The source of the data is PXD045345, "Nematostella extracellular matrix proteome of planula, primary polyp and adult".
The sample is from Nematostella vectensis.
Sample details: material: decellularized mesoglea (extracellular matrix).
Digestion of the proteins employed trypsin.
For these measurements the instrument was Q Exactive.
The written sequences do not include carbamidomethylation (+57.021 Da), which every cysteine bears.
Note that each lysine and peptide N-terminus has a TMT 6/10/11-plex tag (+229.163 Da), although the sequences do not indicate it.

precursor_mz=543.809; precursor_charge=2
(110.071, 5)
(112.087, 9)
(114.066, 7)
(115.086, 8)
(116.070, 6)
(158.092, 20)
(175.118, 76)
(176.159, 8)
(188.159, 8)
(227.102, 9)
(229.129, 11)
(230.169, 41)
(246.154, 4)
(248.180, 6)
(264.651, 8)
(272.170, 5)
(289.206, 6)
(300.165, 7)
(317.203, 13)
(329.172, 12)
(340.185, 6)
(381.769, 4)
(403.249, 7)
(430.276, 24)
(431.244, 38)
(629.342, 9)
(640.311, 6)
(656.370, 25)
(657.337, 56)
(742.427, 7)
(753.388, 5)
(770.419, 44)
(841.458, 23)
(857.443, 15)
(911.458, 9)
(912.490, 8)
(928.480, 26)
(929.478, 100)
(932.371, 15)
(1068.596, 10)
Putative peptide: SNPELAAR [almost certain, 99%]
Mods: only the fixed ones; Intensity explained: 64%; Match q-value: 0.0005; Source protein: Uncharacterized protein (NEMVEDRAFT_v1g245614, A7SJ78); Organism: Nematostella vectensis; Order not shown by the fragments: P3-E4
Ion assignments:
  112.087 Imm-R-NH3
  158.092 y1-NH3
  175.118 y1
  227.102 int PE
  229.129 y2-NH3
  230.169 intact tag
  246.154 y2
  289.206 a1
  300.165 y3-NH3
  317.203 b1
  340.185 int PEL
  403.249 a2
  430.276 y4
  431.244 b2
  629.342 a4
  640.311 b4-NH3
  656.370 y6
  657.337 b4
  742.427 a5
  753.388 b5-NH3
  770.419 b5
  841.458 b6
  912.490 b7